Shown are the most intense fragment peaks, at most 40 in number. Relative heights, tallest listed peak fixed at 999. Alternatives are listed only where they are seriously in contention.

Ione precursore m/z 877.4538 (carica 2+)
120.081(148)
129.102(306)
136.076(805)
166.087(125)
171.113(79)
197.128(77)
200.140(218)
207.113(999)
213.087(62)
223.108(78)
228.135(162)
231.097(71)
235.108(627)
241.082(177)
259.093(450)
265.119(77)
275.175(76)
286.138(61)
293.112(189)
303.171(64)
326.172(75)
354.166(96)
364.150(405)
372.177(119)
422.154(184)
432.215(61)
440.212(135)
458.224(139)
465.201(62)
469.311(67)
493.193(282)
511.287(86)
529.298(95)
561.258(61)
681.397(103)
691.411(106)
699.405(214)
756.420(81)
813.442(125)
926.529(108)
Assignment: AYEEIGLDTAKINLGF [75%]
Observed mass: 1752.893 Da
Peak identities: 207.11 a2 | 136.08 immonium Y | 235.11 b2 | 259.09 EE internal | 364.15 b3 | 493.19 b4 | 200.14 AK internal | 293.11 YE internal | 422.15 YEE internal | 241.08 EE-H2O internal | 228.14 IN internal | 120.08 immonium F | 166.09 y1 | 372.18 EEI internal | 691.41 y6 | 354.17 EEI-H2O internal | 171.11 IG internal | 223.11 y2 | 265.12 YE-CO internal | 231.10 EE-CO internal | 469.31 KINL internal | 465.20 a4 | 286.14 GLD internal

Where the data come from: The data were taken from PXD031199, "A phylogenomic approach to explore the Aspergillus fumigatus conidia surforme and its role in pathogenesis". The sample: material: conidial surface peptides (trypsin shaving); medium: potato dextrose agar. enzyme=trypsin. Which instrument? Q Exactive HF.